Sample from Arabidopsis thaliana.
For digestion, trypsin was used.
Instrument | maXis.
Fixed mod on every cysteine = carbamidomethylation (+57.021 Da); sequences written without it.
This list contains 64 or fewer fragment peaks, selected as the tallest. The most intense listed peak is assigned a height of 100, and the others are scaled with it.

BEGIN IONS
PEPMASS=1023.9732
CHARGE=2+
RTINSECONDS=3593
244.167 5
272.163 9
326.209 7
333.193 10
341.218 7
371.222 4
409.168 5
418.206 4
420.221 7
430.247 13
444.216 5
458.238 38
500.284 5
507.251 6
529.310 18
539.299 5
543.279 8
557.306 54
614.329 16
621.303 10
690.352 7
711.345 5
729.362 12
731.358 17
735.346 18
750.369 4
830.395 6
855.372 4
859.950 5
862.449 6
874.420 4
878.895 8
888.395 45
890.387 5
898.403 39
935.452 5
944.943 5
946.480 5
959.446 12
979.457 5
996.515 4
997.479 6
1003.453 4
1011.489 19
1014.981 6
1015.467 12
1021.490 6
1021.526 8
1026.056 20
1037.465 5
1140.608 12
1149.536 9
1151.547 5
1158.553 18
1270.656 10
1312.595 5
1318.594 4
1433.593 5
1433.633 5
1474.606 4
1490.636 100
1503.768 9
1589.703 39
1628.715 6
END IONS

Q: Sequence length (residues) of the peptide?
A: The peptide has 17 residues.

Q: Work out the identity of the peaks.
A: 333.193 y2, 420.221 y3, 507.251 y4, 621.303 y5, 735.346 y6, 898.403 y7, 1011.489 y8, 1158.553 y9, 1318.594 y10, 1433.633 y11, 1490.636 y12, 1589.703 y13, 888.395 y14^2, 944.943 y15^2, 272.163 b3, 458.238 b4, 557.306 b5, 614.329 b6, 729.362 b7, 1149.536 b10, 1312.595 b11, 539.299 b5-H2O, 711.345 b7-H2O, 244.167 a3, 430.247 a4, 529.310 a5, 1014.981 p-H2O^2, 1015.467 p-NH3^2

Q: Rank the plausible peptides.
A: TGIWVGDCFIYNNSSWK
Estimated probability: 0.99
Not ruled out: none

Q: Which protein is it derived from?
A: Coatomer subunit beta'-2 (At1g52360, Q9C827), residues 527 to 543 (not unique: other genes encoding it, 6).